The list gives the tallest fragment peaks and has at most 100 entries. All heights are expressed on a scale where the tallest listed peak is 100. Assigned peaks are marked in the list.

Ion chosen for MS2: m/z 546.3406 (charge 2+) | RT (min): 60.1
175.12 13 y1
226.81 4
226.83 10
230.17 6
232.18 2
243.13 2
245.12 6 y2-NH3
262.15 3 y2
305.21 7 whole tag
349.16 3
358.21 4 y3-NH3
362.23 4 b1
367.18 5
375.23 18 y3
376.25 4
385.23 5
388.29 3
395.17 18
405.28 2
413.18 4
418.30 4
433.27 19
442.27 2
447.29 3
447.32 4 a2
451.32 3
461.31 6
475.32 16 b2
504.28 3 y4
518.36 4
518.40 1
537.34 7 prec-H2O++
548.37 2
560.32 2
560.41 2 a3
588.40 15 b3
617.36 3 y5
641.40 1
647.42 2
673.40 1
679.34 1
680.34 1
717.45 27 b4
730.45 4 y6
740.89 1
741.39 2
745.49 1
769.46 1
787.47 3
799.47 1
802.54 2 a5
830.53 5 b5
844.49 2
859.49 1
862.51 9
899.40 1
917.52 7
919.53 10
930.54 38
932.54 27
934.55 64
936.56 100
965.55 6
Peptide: [TMTpro]-GIIELSR (about even, 50%); else [TMTpro]-GILELSR (about even, 50%)
Leucine and isoleucine cannot be told apart here.
Precursor neutral mass: 1090.667 Da

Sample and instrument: The enzyme used for digestion was trypsin. Instrument used: Orbitrap Fusion Lumos.